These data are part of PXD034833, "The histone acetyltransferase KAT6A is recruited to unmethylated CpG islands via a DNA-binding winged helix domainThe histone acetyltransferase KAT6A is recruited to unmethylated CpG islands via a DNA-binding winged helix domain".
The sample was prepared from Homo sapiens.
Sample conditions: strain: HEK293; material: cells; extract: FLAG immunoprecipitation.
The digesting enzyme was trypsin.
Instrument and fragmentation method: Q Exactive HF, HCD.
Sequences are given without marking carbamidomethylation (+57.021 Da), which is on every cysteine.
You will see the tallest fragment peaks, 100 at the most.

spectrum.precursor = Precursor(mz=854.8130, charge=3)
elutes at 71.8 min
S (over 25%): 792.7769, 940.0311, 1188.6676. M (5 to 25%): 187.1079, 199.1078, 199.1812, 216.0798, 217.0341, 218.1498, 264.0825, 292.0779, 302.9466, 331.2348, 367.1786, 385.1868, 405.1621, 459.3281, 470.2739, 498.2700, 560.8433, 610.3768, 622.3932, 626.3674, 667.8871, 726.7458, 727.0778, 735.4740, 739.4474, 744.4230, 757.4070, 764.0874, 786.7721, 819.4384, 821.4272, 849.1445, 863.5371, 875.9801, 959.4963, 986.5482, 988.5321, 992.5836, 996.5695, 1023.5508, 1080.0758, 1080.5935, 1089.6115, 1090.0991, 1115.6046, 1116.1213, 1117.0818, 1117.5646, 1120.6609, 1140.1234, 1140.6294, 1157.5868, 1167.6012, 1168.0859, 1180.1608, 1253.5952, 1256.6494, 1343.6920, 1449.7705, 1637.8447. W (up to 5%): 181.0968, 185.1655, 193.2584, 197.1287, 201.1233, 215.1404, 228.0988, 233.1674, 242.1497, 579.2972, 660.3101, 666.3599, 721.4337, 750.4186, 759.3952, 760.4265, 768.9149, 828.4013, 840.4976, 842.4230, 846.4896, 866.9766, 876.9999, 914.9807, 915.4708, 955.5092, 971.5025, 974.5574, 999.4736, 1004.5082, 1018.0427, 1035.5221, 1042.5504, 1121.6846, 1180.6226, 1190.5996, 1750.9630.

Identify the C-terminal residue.
The residue is lysine (K).

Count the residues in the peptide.
The peptide is 22 residues long.

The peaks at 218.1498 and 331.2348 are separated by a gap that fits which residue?
The gap equals 113.0850 and corresponds to leucine or isoleucine (L/I), which has a residue mass of 113.0841.

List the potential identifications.
SVPTWLKLTSDDVKEQIYKLAK - 99%

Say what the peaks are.
218.1498 = y2 | 331.2348 = y3 | 459.3281 = y4 | 622.3932 = y5 | 735.4740 = y6 | 863.5371 = y7 | 992.5836 = y8 | 1120.6609 = y9 | 560.8433 = y9++ | 610.3768 = y10++ | 667.8871 = y11++ | 1449.7705 = y12 | 768.9149 = y13++ | 1637.8447 = y14 | 819.4384 = y14++ | 1750.9630 = y15 | 875.9801 = y15++ | 940.0311 = y16++ | 996.5695 = y17++ | 1089.6115 = y18++ | 1140.1234 = y19++ | 760.4265 = y19+++ | 1188.6676 = y20++ | 792.7769 = y20+++ | 187.1079 = b2 | 1343.6920 = b12 | 201.1233 = y2-NH3 | 974.5574 = y8-H2O | 866.9766 = y15-H2O++ | 1080.5935 = y18-H2O++ | 1180.1608 = y20-NH3++ | 666.3599 = b6-H2O | 849.1445 = prec-NH3+++ | 367.1786 = internal PTW-H2O | 385.1868 = internal PTW | 498.2700 = internal PTWL | 626.3674 = internal PTWLK | 739.4474 = internal PTWLKL | 1140.6294 = y19++ 13C